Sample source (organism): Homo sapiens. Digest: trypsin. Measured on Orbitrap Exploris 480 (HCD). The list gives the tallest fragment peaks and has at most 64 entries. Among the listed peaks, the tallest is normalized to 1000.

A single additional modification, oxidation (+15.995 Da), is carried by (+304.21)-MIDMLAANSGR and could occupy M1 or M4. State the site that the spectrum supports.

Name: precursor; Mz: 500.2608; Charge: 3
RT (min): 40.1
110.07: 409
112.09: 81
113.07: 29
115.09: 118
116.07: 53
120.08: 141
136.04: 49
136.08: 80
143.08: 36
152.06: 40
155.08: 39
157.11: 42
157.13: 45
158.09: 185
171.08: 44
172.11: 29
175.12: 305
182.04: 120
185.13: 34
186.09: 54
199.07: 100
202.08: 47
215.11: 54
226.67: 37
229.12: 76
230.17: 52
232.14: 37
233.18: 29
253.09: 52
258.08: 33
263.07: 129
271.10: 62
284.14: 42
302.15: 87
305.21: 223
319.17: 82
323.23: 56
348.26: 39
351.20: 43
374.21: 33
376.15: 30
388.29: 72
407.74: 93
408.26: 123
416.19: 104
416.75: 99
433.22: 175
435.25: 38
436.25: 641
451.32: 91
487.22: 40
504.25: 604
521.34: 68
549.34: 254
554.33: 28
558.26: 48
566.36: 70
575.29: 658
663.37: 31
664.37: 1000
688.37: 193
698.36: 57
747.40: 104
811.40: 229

Agreement with b1 at 436.25, b2 at 549.34 and b3 at 664.37 is found for M4 but not for M1. The site is M4, and the peptide is written (+304.21)-MIDM(+15.99)LAANSGR.

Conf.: secure
Fragment ions: 175.12 [y1]; 232.14 [y2]; 319.17 [y3]; 433.22 [y4]; 504.25 [y5]; 575.29 [y6]; 688.37 [y7]; 436.25 [b1]; 549.34 [b2]; 664.37 [b3]; 811.40 [b4]; 157.11 [y1-18]; 158.09 [y1-17]; 215.11 [y2-17]; 302.15 [y3-17]; 416.19 [y4-17]; 487.22 [y5-17]; 558.26 [y6-17]; 747.40 [b4-64]; 408.26 [a1]; 521.34 [a2]; 115.09 [internal-AA-28]; 143.08 [internal-AA]; 157.13 [internal-LA-28]; 185.13 [internal-LA]; 186.09 [internal-AN]; 202.08 [internal-NS]; 229.12 [internal-ID]; 263.07 [internal-DM(+15.99)]; 376.15 [internal-IDM(+15.99)]; 112.09 [imm. R-17]; 305.21 [tag ion]